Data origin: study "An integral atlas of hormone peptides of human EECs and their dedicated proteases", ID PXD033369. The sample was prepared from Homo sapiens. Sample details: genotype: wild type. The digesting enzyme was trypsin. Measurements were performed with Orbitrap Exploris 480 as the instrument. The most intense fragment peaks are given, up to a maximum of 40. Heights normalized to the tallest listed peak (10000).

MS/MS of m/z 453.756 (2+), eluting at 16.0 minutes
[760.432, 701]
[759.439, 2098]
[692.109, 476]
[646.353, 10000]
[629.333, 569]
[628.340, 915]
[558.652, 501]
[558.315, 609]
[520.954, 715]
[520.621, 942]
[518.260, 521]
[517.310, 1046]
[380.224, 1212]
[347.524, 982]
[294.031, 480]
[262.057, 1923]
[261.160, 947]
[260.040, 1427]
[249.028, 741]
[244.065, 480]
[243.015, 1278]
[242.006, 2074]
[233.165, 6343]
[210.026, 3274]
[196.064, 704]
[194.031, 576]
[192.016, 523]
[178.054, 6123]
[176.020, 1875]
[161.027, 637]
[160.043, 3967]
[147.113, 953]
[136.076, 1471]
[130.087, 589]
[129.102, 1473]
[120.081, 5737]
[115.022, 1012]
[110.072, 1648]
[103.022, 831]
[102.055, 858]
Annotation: y5 = 646.35, a2 = 233.17, imm(F) = 120.08, y6 = 759.44, y1-H2O = 129.10, y6²⁺ = 380.22, y4 = 517.31, y1 = 147.11, b2 = 261.16, y5-H2O = 628.34, imm(E) = 102.06, y1-NH3 = 130.09, y5-NH3 = 629.33
Match: FIEDRVK
Certainty: 80%
Measured neutral mass: 905.497 Da